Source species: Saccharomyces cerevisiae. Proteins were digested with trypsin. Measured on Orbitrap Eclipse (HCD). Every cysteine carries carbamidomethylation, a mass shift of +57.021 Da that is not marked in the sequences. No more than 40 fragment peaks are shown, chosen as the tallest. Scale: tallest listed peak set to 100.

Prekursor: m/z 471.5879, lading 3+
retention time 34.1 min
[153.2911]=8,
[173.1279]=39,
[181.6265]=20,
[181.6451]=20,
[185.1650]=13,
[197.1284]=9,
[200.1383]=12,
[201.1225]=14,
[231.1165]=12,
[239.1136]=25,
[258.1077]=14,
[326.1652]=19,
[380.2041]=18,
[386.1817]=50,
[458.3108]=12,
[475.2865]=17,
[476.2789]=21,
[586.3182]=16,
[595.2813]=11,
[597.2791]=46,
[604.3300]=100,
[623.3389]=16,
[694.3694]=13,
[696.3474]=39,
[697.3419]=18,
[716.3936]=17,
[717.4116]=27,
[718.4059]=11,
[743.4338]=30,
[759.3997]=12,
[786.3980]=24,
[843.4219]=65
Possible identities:
1. THFPNVIESQLK [near certain, 99%]
Modified residues: none; Formula: C64H101N17O19; Theoretical neutral mass: 1411.7460 Da; Error: -2.9 ppm; Bonds covered: 6 of 11; From protein: Vacuolar protein sorting-associated protein 33 (VPS33, P20795); Location: 144-155; Taxon: Saccharomyces cerevisiae; Order taken from the database: T1-H2, P4-N5, S9-K12
Labelled peaks:
[153.2911]=8 <none>,
[173.1279]=39 <none>,
[181.6265]=20 <none>,
[181.6451]=20 <none>,
[185.1650]=13 <none>,
[197.1284]=9 <none>,
[200.1383]=12 <none>,
[201.1225]=14 <none>,
[231.1165]=12 <none>,
[239.1136]=25 <b2>,
[258.1077]=14 <none>,
[326.1652]=19 <none>,
[380.2041]=18 <none>,
[386.1817]=50 <b3>,
[458.3108]=12 <none>,
[475.2865]=17 <y4>,
[476.2789]=21 <none>,
[586.3182]=16 <y5-18>,
[595.2813]=11 <none>,
[597.2791]=46 <b5>,
[604.3300]=100 <y5>,
[623.3389]=16 <none>,
[694.3694]=13 <none>,
[696.3474]=39 <b6>,
[697.3419]=18 <none>,
[716.3936]=17 <none>,
[717.4116]=27 <y6>,
[718.4059]=11 <none>,
[743.4338]=30 <none>,
[759.3997]=12 <none>,
[786.3980]=24 <none>,
[843.4219]=65 <none>